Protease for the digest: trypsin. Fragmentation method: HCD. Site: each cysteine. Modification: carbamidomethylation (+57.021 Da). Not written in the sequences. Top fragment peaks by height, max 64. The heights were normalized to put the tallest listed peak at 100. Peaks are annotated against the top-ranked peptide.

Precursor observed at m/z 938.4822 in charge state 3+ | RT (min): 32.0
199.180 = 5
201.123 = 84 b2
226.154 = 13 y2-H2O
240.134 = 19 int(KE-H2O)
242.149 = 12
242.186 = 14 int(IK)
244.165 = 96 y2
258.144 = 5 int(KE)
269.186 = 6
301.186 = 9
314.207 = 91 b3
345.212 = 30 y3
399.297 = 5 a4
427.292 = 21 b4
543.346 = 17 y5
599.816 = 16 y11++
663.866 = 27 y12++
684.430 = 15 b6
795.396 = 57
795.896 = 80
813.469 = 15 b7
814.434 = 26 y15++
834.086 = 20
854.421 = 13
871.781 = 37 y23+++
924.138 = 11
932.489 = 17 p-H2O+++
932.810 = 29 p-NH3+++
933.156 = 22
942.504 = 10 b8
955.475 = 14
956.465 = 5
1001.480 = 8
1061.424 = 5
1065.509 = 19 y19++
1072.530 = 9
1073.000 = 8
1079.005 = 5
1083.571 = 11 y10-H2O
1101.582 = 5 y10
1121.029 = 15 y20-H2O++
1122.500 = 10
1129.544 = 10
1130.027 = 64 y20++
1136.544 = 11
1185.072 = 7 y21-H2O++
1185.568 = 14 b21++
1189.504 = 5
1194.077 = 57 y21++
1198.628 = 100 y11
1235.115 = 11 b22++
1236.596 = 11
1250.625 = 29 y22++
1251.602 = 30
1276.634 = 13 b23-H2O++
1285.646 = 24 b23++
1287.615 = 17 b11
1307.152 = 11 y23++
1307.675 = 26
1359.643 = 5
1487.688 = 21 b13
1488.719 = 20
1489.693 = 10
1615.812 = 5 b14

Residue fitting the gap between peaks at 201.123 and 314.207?
Difference 113.084, in line with leucine or isoleucine (L/I) (residue mass 113.084).

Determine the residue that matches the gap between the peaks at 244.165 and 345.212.
A difference of 101.047 is observed; it matches threonine (T), residue mass 101.048.

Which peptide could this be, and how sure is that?
TVIIKEEEEDTAEKPGKEEDVVTPK
P(correct): 0.99
Alternative assignments: none found